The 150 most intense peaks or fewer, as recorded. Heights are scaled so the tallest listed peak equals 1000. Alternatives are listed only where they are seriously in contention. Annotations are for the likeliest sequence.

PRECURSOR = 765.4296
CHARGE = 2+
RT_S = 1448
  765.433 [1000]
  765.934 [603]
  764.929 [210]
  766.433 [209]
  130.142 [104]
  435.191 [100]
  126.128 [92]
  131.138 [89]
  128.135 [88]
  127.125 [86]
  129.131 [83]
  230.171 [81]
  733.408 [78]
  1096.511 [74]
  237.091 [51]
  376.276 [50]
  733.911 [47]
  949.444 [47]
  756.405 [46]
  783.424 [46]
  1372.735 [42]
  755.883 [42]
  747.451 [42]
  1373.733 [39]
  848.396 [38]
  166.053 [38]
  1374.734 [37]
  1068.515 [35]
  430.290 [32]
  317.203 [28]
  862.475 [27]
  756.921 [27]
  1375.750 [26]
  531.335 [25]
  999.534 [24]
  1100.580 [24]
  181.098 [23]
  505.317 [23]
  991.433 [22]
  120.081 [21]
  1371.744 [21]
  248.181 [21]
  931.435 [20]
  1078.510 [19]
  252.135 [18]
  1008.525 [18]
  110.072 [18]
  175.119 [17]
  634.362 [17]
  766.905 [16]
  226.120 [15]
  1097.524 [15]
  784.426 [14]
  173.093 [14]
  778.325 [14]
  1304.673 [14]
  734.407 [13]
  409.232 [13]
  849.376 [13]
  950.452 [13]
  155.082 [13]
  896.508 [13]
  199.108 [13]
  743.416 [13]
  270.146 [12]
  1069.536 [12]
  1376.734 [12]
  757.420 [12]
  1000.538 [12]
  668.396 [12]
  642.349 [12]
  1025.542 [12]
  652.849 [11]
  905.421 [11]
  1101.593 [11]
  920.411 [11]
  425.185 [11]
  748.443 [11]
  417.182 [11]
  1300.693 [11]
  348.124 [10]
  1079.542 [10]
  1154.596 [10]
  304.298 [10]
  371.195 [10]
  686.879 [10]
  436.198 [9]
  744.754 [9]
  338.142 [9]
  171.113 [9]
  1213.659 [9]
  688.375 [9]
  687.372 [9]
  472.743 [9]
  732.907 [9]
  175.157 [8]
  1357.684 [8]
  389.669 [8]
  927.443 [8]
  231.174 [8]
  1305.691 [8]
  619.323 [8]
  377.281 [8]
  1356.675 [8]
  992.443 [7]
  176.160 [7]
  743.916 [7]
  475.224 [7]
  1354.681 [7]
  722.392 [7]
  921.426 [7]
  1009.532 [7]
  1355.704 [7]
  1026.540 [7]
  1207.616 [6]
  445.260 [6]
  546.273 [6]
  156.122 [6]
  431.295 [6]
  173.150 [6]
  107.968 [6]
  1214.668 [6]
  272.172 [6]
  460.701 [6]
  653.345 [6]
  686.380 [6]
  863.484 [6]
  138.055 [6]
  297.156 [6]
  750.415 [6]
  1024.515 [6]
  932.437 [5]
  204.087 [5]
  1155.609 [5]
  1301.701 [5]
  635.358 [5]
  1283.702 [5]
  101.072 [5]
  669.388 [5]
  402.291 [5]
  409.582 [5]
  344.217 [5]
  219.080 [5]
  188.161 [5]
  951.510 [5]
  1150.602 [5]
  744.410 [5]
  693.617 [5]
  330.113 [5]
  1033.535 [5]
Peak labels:
110.072 → imm H
126.128 → reporter ion
127.125 → reporter ion
128.135 → reporter ion
129.131 → reporter ion
130.142 → reporter ion
131.138 → reporter ion
230.171 → intact tag
231.174 → intact tag isotope
317.203 → b1+
376.276 → y1+
377.281 → y1+ isotope
402.291 → a2+
430.290 → b2+
431.295 → b2+ isotope
505.317 → y2+
531.335 → b3+
634.362 → y3+
668.396 → b4+
747.451 → y4+
756.921 → parent-NH3++
757.420 → parent-NH3++ isotope
765.433 → parent++
765.934 → parent++ isotope
766.433 → parent++ 2nd isotope
783.424 → b5+
784.426 → b5+ isotope
862.475 → y5+
863.484 → y5+ isotope
896.508 → b6+
999.534 → y6+
1000.538 → y6+ isotope
1025.542 → b7+
1026.540 → b7+ isotope
1100.580 → y7+
1101.593 → y7+ isotope
1154.596 → b8+
1155.609 → b8+ isotope
1213.659 → y8+
1214.668 → y8+ isotope
Top hit: (tmt)-SITHDIEEK(tmt) 90%
Formula: C61[13C]8H114N14[15N]2O22
Explained intensity: 61%
Bonds covered: 8 of 8
Measured neutral mass: 1528.845 Da
Residues the ladder does not order: none

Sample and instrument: Sample organism: Rattus norvegicus. Conditions of this sample: material: adenohypophysis; multiplexed conditions: negative control and GnRH (gonadorelin) treated. Digestion protease: trypsin. Instrument = Q Exactive HF; fragmentation = HCD.